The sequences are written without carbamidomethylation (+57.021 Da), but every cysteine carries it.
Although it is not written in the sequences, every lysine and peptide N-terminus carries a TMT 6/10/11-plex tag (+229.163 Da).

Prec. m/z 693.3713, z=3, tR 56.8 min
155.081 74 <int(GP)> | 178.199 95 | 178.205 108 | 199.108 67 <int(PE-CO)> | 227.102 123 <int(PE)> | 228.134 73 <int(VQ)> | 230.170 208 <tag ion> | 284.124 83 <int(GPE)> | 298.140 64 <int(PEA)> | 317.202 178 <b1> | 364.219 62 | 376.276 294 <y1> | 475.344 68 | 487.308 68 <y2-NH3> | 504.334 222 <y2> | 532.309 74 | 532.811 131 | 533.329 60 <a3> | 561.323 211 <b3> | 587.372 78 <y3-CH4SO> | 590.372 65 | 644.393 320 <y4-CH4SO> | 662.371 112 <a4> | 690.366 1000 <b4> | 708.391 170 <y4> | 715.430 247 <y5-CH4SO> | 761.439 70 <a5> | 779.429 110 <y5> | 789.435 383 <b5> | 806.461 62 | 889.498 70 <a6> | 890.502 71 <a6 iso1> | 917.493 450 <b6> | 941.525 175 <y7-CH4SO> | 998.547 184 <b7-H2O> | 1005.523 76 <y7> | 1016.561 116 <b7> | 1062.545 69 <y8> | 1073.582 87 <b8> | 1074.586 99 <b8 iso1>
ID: SPFEVQVGPEAGM(ox)QK 99%
PTMs: oxidation on M13
Elemental formula: C86[13C]8H150N20[15N]2O28S
Error: +0.0 ppm
Residues whose order the peaks leave open: P2-F3, P9-E10, G12-M13

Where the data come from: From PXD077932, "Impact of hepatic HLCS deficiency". Derived from Mus musculus. The sample: run type: fraction series; material: liver; genotype: Hlcs floxed; time: 24 h fasted; tmt mix: eGFP-injected control and iCre-injected Hlcs liver knockout; fraction: 3. Enzyme: trypsin. Mass spectrometer: Orbitrap Fusion Lumos. Fragmentation method: HCD.